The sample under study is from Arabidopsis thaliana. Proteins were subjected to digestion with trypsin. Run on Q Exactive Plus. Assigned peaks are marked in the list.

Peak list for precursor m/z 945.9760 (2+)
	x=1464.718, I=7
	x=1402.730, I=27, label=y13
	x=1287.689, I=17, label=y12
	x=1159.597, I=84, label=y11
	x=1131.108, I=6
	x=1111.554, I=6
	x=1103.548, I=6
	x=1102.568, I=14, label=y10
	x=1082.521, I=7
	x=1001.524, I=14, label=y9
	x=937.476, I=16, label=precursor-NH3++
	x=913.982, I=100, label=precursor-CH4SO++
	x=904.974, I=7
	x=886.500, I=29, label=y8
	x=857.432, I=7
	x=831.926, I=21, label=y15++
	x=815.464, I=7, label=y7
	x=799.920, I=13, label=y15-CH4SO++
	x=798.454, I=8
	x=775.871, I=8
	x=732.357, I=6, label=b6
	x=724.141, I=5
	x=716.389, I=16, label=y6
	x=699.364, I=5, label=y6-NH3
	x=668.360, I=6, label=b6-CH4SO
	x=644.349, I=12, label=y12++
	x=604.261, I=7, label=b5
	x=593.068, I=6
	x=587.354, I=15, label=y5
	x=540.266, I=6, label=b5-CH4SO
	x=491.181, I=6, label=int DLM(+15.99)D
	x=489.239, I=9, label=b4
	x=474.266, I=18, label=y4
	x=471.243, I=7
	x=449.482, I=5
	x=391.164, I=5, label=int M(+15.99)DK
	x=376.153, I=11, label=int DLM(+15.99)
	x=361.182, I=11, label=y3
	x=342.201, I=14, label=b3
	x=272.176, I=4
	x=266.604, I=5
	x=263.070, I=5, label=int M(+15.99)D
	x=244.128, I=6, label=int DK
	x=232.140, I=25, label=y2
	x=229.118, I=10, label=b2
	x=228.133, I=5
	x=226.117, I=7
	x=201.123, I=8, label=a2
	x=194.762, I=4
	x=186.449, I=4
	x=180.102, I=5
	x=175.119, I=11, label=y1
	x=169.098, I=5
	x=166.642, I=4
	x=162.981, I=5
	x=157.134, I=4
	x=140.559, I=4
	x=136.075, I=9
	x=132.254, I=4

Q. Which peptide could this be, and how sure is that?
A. IDLM(+15.99)DKGTDAVEILEGR
Est. probability: 0.99

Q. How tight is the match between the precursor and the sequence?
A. With a calculated m/z of 945.9775, the error comes to -1.6 ppm.